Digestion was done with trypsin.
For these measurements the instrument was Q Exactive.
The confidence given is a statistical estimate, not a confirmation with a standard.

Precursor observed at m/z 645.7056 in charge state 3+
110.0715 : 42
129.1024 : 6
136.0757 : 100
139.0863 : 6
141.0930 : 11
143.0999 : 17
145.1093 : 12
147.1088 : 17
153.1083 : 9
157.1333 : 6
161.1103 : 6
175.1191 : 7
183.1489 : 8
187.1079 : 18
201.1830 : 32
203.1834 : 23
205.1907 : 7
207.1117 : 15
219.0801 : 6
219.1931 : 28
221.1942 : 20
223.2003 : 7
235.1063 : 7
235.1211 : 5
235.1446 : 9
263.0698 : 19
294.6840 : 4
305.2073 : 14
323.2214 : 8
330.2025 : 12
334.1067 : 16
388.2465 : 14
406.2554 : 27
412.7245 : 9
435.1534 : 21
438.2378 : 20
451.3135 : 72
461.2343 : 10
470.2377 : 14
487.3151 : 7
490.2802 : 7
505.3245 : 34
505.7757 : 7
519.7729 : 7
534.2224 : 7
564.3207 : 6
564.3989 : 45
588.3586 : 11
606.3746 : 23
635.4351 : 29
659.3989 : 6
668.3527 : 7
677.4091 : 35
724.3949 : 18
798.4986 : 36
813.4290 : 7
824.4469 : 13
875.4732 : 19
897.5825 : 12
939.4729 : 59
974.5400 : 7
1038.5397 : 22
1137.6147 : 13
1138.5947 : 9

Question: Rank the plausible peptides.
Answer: (+304.21)-TVTAM(+15.99)DVVYALK(+304.21)
Match confidence: 0.99

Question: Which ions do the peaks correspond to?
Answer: 136.0757 is immonium Y; 207.1117 is int YA-CO; 219.0801 is int AM(+15.99); 235.1063 is int YA; 263.0698 is int M(+15.99)D; 334.1067 is int AM(+15.99)D; 406.2554 is b1+; 435.1534 is int TAM(+15.99)D; 451.3135 is y1+; 487.3151 is b2-H2O+; 505.3245 is b2+; 564.3989 is y2+; 588.3586 is b3-H2O+; 606.3746 is b3+; 635.4351 is y3+; 659.3989 is b4-H2O+; 677.4091 is b4+; 798.4986 is y4+; 824.4469 is b5+; 875.4732 is b6-CH4SO+; 939.4729 is b6+; 974.5400 is b7-CH4SO+; 1038.5397 is b7+; 1137.6147 is b8+

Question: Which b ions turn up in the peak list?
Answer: b1, b2, b3, b4, b5, b6, b7 and b8.